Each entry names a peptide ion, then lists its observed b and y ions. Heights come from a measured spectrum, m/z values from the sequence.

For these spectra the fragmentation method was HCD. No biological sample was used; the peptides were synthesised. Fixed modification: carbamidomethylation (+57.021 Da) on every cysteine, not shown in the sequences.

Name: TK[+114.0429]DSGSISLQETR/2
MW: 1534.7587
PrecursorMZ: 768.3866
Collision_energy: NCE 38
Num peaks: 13
175.119 21 y1
276.167 17 y2
344.193 8 b2
405.209 10 y3
459.220 8 b3
533.268 11 y4
646.352 12 y5
733.384 36 y6
846.468 13 y7
933.500 16 y8
990.521 29 y9
1077.553 61 y10
1192.580 100 y11

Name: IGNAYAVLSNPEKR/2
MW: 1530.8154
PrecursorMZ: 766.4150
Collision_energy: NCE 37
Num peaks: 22
171.113 9 b2
175.119 27 y1
285.156 42 b3
303.214 31 y2
356.193 21 b4
422.238 2 y7(2+)
471.772 2 y8(2+)
507.291 4 y9(2+)
519.256 5 b5
529.309 25 y4
588.822 2 y10(2+)
590.293 3 b6
643.352 13 y5
689.362 3 b7
709.873 2 y13(2+)
730.384 58 y6
843.468 80 y7
942.537 70 y8
1013.574 100 y9
1176.637 53 y10
1247.674 13 y11
1418.739 5 y13

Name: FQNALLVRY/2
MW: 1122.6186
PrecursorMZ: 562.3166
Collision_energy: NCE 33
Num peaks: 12
182.081 1 y1
276.134 40 b2
338.182 13 y2
390.177 11 b3
437.251 16 y3
461.214 6 b4
550.335 32 y4
574.298 1 b5
663.419 32 y5
734.456 26 y6
848.499 100 y7
976.557 5 y8

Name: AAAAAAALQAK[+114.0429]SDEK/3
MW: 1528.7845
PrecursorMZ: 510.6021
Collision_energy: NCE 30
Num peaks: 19
143.081 90 b2
147.113 67 y1
214.119 100 b3
276.155 21 y2
285.156 57 b4
356.193 20 b5
427.230 11 b6
460.228 11 y7(2+)
478.214 29 y4
498.267 13 b7
516.770 21 y8(2+)
623.325 19 y11(2+)
658.844 24 y12(2+)
694.362 14 y13(2+)
720.352 39 y5
791.389 78 y6
919.448 68 y7
1032.532 47 y8
1103.569 24 y9

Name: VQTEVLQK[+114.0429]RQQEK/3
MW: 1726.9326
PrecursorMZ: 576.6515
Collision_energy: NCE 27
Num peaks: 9
228.134 14 b2
329.182 2 b3
529.789 2 y7(2+)
532.273 2 y4
586.331 5 y8(2+)
635.865 6 y9(2+)
700.386 11 y10(2+)
750.910 100 y11(2+)
814.939 12 y12(2+)

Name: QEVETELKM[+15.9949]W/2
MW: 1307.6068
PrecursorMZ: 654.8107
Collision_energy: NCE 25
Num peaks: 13
205.097 27 y1
258.108 29 b2
352.133 100 y2
357.177 13 b3
480.228 23 y3
593.312 25 y4
716.310 10 b6
722.354 22 y5
823.402 52 y6
829.394 10 b7
952.444 32 y7
957.489 8 b8
1180.555 11 y9

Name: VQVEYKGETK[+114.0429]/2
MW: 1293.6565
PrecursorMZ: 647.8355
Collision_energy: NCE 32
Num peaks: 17
228.134 100 b2
261.156 21 y1
327.203 13 b3
362.203 20 y2
456.245 4 b4
491.246 4 y3
534.272 2 y8(2+)
548.267 16 y4
598.301 2 y9(2+)
676.362 21 y5
804.425 2 b7
839.426 34 y6
933.468 5 b8
968.468 42 y7
1034.515 2 b9
1067.537 89 y8
1195.595 1 y9

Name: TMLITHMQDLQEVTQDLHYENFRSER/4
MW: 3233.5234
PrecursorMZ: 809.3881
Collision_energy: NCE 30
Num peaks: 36
175.119 13 y1
233.095 49 b2
346.180 26 b3
404.707 6 y6(2+)
459.264 2 b4
536.252 9 b9(2+)
550.760 8 y8(2+)
565.601 13 y13(3+)
592.794 6 b10(2+)
598.624 8 y14(3+)
619.289 19 y9(2+)
656.823 8 b11(2+)
675.831 45 y10(2+)
697.370 8 b6
712.347 2 b18(3+)
721.344 13 b12(2+)
733.345 30 y11(2+)
797.374 32 y12(2+)
828.411 8 b7
847.898 100 y13(2+)
892.414 17 y21(3+)
897.432 53 y14(2+)
926.096 17 y22(3+)
961.953 57 y15(2+)
963.791 9 y23(3+)
1001.486 19 y24(3+)
1025.983 21 y16(2+)
1071.496 26 b9
1082.525 9 y17(2+)
1140.038 6 y18(2+)
1184.580 19 b10
1204.067 8 y19(2+)
1269.588 9 y20(2+)
1271.091 4 b21(2+)
1312.639 6 b11
1441.681 6 b12

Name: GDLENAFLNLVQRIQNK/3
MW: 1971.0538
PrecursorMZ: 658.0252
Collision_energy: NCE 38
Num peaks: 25
147.113 16 y1
173.056 24 b2
195.111 3 y3(2+)
261.156 57 y2
286.140 35 b3
389.214 11 y3
415.182 7 b4
443.267 8 y7(2+)
499.809 10 y8(2+)
502.298 11 y4
556.830 24 y9(2+)
600.262 2 b6
613.372 32 y10(2+)
658.399 43 y5
686.907 27 y11(2+)
722.425 13 y12(2+)
779.447 12 y13(2+)
786.458 70 y6
843.968 5 y14(2+)
885.526 92 y7
998.611 51 y8
1112.653 100 y9
1225.738 44 y10
1372.806 14 y11
1443.843 3 y12

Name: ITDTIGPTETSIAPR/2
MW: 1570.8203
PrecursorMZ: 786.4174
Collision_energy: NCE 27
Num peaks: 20
215.139 7 b2
272.172 6 y2
330.166 4 b3
343.209 7 y3
431.214 23 b4
486.261 3 y9(2+)
514.772 3 y10(2+)
543.325 3 y5
544.298 6 b5
571.314 2 y11(2+)
601.319 4 b6
621.838 2 y12(2+)
644.373 5 y6
773.415 3 y7
874.463 1 y8
971.516 39 y9
1028.537 100 y10
1141.621 12 y11
1242.669 4 y12
1357.696 7 y13

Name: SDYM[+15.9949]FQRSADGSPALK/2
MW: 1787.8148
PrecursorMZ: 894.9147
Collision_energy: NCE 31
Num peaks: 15
147.113 57 y1
260.197 52 y2
366.130 10 b3
428.287 100 y4
513.165 10 b4
572.340 62 y6
681.275 10 b12(2+)
729.801 10 b13(2+)
765.320 10 b14(2+)
793.885 67 y14(2+)
1217.489 57 b10
1276.664 5 y12
1361.543 43 b12
1529.633 24 b14
1642.717 10 b15

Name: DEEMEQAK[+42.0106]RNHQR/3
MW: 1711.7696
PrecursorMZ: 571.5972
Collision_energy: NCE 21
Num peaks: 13
245.077 32 b2
355.694 3 y5(2+)
374.119 17 b3
440.747 3 y6(2+)
476.265 6 y7(2+)
505.160 2 b4
540.294 15 y8(2+)
604.816 36 y9(2+)
634.202 1 b5
670.336 55 y10(2+)
705.807 1 b11(2+)
734.857 100 y11(2+)
769.836 2 b12(2+)

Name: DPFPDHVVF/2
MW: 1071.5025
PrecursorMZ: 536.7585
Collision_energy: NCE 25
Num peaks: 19
166.086 54 y1
213.087 44 b2
265.155 32 y2
355.151 11 b6(2+)
357.184 4 y6(2+)
360.155 42 b3
364.223 1 y3
404.685 81 b7(2+)
430.719 29 y7(2+)
454.219 62 b8(2+)
457.208 2 b4
479.245 18 y8(2+)
501.282 4 y4
616.309 3 y5
709.294 29 b6
713.362 100 y6
808.362 52 b7
860.430 36 y7
907.431 33 b8